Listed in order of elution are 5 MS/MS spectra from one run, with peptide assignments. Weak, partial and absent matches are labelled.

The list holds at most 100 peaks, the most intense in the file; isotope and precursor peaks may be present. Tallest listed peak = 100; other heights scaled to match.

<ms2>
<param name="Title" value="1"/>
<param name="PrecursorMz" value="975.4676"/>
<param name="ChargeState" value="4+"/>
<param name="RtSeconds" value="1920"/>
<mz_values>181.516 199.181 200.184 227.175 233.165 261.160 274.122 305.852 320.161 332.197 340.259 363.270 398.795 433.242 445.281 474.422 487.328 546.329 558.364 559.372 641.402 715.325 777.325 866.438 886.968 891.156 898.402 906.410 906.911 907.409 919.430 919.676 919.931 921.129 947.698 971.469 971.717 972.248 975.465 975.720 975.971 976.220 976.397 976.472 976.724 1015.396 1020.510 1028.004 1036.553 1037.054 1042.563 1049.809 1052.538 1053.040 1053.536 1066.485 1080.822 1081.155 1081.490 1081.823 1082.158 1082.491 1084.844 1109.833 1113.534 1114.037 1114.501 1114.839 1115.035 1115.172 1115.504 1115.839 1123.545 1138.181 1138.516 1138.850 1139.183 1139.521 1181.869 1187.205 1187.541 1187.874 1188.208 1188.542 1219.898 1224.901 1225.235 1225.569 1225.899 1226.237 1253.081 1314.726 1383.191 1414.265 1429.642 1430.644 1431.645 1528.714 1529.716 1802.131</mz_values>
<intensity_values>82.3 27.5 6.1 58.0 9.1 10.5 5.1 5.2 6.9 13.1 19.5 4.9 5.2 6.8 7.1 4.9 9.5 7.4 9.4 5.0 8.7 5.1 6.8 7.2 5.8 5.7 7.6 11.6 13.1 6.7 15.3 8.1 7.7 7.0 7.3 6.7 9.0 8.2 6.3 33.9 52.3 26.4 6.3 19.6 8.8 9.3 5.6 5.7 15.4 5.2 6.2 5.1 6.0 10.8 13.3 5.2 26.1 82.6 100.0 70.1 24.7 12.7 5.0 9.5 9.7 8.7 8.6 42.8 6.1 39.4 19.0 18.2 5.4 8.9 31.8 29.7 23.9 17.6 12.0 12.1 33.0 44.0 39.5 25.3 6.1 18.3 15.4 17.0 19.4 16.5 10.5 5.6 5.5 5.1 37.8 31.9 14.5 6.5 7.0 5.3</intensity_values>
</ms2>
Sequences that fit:
1. LLLFATPGGEC(cam)HVYDGNGNGVAKVPLYC(cam)NEGYAGASK | fairly confident
Fragment matches:
mz,ion
1081.490,y(31)+++ 13C2
1081.155,y(31)+++ 13C
1081.823,y(31)+++ 13C3
227.175,b(2)
1187.874,y(34)+++ 13C2
1188.208,y(34)+++ 13C3
1429.642,y(13)
1187.541,y(34)+++ 13C
1430.644,y(13) 13C
1138.516,y(33)+++ 13C
1138.850,y(33)+++ 13C2
199.181,a(2)
1080.822,y(31)+++
1139.183,y(33)+++ 13C3
340.259,b(3)
1225.899,y(35)+++ 13C3
1224.901,y(35)+++
1225.569,y(35)+++ 13C2
1225.235,y(35)+++ 13C
1431.645,y(13) 13C2
332.197,LFA internal
1187.205,y(34)+++
1113.534,y(22)++
487.328,b(4)
558.364,b(5)
1138.181,y(33)+++
641.402,b(6)-H2O
1114.037,y(22)++ 13C
1114.501,y(32)+++
445.281,LLFA internal
1529.716,y(14) 13C
320.161,FAT internal
433.242,y(5)
777.325,PLYC(cam)NE internal
1528.714,y(14)
975.465,prec++++
200.184,a(2) 13C
1028.004,y(20)++
715.325,y(13)++
559.372,b(5) 13C

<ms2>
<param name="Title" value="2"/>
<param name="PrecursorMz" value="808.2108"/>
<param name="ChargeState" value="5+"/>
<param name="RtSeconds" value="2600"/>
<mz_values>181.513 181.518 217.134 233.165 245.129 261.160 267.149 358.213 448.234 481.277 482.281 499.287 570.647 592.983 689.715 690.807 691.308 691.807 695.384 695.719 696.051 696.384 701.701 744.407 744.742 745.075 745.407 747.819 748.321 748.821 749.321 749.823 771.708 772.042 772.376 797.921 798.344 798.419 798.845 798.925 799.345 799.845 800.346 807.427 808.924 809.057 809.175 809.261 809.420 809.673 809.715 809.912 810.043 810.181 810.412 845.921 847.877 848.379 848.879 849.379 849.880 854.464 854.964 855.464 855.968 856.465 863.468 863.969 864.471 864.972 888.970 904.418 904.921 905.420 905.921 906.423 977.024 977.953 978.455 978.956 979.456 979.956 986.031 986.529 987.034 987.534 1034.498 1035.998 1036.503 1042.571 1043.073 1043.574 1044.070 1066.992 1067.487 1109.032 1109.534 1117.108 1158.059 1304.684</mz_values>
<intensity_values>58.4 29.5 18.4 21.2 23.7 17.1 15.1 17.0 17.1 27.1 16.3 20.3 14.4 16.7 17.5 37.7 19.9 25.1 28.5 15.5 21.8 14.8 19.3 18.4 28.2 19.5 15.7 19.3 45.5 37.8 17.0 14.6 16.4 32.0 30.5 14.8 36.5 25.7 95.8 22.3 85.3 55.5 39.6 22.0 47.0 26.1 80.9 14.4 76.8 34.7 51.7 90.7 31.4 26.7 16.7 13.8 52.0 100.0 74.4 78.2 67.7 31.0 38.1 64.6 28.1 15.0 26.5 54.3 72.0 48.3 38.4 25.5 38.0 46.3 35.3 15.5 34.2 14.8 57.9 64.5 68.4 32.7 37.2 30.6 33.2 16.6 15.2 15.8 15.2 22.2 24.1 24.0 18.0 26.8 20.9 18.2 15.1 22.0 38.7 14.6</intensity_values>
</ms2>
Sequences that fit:
1. VLSGAAPGAERPPGAPPSLPFIFLVTDGC(cam)VQDEKDIC(cam)R | fairly confident
Fragment matches:
mz,ion
848.379,y(14)++ 13C
849.379,y(14)++ 13C3
848.879,y(14)++ 13C2
864.471,b(19)++ 13C2
855.464,b(19)-H2O++ 13C2
863.969,b(19)++ 13C
847.877,y(14)++
864.972,b(19)++ 13C3
905.420,y(15)++ 13C2
854.964,b(19)-H2O++ 13C
904.921,y(15)++ 13C
798.344,y(13)++
905.921,y(15)++ 13C3
977.024,b(21)-NH3++
854.464,b(19)-H2O++
855.968,b(19)-H2O++ 13C3
481.277,b(6)-H2O
863.468,b(19)++
798.419,b(18)-NH3++
904.418,y(15)++
798.925,b(18)-NH3++ 13C
499.287,b(6)
747.819,y(12)++
448.234,y(3)
358.213,LPF internal
482.281,b(6)-H2O 13C
1034.498,y(17)++
977.953,y(16)++
797.921,b(18)-H2O++

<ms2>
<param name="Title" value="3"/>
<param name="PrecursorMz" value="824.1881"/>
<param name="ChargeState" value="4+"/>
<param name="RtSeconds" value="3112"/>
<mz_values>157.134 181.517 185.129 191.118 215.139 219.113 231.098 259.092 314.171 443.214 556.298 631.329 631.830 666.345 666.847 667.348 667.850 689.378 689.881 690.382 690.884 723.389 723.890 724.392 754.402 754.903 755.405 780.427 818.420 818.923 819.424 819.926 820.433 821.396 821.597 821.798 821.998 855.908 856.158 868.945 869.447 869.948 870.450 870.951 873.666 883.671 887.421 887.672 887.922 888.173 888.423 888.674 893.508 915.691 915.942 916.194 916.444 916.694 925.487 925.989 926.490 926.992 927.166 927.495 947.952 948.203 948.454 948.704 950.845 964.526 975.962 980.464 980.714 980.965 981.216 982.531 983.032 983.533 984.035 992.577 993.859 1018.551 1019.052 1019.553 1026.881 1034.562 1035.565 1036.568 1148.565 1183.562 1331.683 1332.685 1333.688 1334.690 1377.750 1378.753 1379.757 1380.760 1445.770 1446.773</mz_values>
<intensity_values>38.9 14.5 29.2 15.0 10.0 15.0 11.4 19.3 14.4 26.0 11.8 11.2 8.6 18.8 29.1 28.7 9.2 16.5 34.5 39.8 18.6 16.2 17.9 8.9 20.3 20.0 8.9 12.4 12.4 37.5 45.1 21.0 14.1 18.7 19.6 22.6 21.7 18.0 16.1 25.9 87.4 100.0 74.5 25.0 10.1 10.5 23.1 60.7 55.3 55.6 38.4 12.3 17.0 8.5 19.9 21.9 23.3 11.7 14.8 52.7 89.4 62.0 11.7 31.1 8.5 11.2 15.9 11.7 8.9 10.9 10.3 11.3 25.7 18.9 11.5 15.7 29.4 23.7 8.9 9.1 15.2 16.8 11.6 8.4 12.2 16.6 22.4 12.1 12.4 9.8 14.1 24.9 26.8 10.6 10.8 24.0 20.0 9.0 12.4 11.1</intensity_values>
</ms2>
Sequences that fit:
1. AFVEAGIEKDSLAIITEEPFVAYERPALSK | fairly confident
Fragment matches:
mz,ion
666.847,b(13)++ 13C
667.348,b(13)++ 13C2
868.945,y(15)++
666.345,b(13)++
1034.562,y(9)
689.378,y(12)++
191.118,a(2)
219.113,b(2)
925.487,y(16)++
1331.683,b(13)
818.420,y(14)++
1377.750,y(12)
667.850,b(13)++ 13C3

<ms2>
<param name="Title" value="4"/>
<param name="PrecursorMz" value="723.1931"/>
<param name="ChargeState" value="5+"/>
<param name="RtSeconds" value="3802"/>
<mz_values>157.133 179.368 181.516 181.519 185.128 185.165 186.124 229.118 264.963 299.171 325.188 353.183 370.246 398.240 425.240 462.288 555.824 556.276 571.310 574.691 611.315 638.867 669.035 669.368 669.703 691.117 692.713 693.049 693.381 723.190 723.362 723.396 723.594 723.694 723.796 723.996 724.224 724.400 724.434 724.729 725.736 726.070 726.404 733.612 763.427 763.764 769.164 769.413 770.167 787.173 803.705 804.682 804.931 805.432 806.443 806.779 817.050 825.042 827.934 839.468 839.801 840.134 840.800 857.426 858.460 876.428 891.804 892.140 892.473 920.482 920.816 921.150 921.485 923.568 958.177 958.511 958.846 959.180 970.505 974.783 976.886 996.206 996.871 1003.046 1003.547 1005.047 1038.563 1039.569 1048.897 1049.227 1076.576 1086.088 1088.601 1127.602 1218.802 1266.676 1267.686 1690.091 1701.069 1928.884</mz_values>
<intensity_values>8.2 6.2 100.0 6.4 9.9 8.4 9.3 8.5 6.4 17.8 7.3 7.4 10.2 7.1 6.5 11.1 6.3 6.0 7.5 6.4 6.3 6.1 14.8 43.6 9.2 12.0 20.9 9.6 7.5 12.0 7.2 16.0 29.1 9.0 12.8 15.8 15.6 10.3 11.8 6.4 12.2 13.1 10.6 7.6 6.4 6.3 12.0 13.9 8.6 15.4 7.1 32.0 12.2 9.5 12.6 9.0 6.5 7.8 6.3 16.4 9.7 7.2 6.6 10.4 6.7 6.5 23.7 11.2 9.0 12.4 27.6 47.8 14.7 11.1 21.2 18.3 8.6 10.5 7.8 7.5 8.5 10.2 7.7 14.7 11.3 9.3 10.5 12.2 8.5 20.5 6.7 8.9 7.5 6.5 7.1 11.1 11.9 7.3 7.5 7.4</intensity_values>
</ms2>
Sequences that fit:
1. IANVAASLLSGLAEMHEQGLGHFDVKPPNLLLTR | tentative
Fragment matches:
mz,ion
921.150,y(25)+++ 13C2
723.594,prec^5 13C2
920.816,y(25)+++ 13C
958.177,y(26)+++
958.511,y(26)+++ 13C
299.171,b(3)
723.396,prec^5 13C
921.485,y(25)+++ 13C3
723.796,prec^5 13C3
920.482,y(25)+++
723.190,prec^5
462.288,y(8)++
923.568,y(8)
959.180,y(26)+++ 13C3
370.246,a(4)
185.128,b(2)
186.124,y(3)-H2O++
1086.088,y(19)++
958.846,y(26)+++ 13C2
157.133,a(2)
398.240,b(4)

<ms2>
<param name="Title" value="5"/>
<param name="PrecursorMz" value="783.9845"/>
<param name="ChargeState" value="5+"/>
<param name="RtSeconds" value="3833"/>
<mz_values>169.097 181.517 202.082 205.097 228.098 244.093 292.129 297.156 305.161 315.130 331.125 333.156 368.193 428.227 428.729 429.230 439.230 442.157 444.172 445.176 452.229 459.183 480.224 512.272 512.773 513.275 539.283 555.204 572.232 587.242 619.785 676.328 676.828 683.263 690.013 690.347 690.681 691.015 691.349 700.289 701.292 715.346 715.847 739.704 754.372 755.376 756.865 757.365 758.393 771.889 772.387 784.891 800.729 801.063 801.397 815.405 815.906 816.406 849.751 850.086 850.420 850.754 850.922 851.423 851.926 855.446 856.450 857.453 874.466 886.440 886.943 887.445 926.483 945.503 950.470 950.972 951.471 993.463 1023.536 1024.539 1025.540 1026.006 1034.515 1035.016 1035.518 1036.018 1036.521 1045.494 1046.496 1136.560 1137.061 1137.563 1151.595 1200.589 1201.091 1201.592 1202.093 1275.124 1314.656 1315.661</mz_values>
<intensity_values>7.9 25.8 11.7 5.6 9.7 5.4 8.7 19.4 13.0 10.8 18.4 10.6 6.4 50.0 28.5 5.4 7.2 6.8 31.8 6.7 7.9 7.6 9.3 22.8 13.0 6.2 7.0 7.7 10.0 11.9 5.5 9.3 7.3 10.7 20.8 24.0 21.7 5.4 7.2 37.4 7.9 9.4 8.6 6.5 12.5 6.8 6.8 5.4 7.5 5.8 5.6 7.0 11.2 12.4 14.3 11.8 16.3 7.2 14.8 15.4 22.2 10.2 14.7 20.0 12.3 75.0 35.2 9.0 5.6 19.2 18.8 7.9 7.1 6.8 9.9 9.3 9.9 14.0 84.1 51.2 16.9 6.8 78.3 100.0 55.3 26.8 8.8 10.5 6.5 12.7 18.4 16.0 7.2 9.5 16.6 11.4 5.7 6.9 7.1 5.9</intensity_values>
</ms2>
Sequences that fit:
1. (ac)-ASNEQQPTISASLFGAGFPAQAASLDYQPAPPVYHSR | confident
Fragment matches:
mz,ion
1035.016,y(19)++ 13C
1023.536,y(9)
1034.515,y(19)++
855.446,y(7)
1035.518,y(19)++ 13C2
1024.539,y(9) 13C
428.227,y(7)++
700.289,b(6)
856.450,y(7) 13C
444.172,b(4)
428.729,y(7)++ 13C
1036.018,y(19)++ 13C3
690.347,y(19)+++ 13C
512.272,y(9)++
850.420,y(24)+++ 13C2
690.681,y(19)+++ 13C2
690.013,y(19)+++
297.156,PAQ internal
886.440,y(16)++
886.943,y(16)++ 13C
331.125,SNE internal
1137.061,y(21)++ 13C
1025.540,y(9) 13C2
1201.091,y(23)++ 13C
815.906,y(14)++ 13C
1137.563,y(21)++ 13C2
850.086,y(24)+++ 13C
849.751,y(24)+++
801.397,y(23)+++ 13C2
993.463,b(9)-H2O
512.773,y(9)++ 13C
1136.560,y(21)++
801.063,y(23)+++ 13C
815.405,y(14)++
202.082,SN internal
1201.592,y(23)++ 13C2
800.729,y(23)+++
315.130,b(3)
683.263,b(6)-NH3
333.156,FGAG internal
850.754,y(24)+++ 13C3
572.232,b(5)
951.471,y(17)++ 13C2
950.470,y(17)++
1200.589,y(23)++
715.346,y(12)++
950.972,y(17)++ 13C
857.453,y(7) 13C2
292.129,YQ internal
715.847,y(12)++ 13C
169.097,PA internal
887.445,y(16)++ 13C2
701.292,b(6) 13C
555.204,b(5)-NH3
459.183,SNEQ internal
758.393,y(6)
1151.595,y(10)
439.230,PAQAA internal
816.406,y(14)++ 13C2
926.483,y(8)
1314.656,y(11)
1026.006,y(19)-NH3++
445.176,b(4) 13C
368.193,PAQA internal
513.275,y(9)++ 13C2
1315.661,y(11) 13C
771.889,y(13)++
1202.093,y(23)++ 13C3
772.387,y(13)++ 13C
205.097,FG internal
429.230,y(7)++ 13C2
244.093,NE internal
691.015,y(19)+++ 13C3

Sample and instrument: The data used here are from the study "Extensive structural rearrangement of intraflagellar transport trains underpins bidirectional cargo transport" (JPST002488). The origin of the sample is Chlamydomonas reinhardtii. Recorded for this sample: strain: CC-4422 (dhc1b-3, mt+); genotype: dhc1b-3 temperature-sensitive dynein-2 heavy chain mutant; material: cilia; treatment: 34 °C for 10 hours, in situ DSSO cross-linking; medium: Tris-acetate-phosphate (TAP); extract: DSSO cross-linked peptides, size exclusion chromatography fraction; fraction: SEC B2. The proteins were cleaved with trypsin. Instrument for these spectra: Orbitrap Eclipse.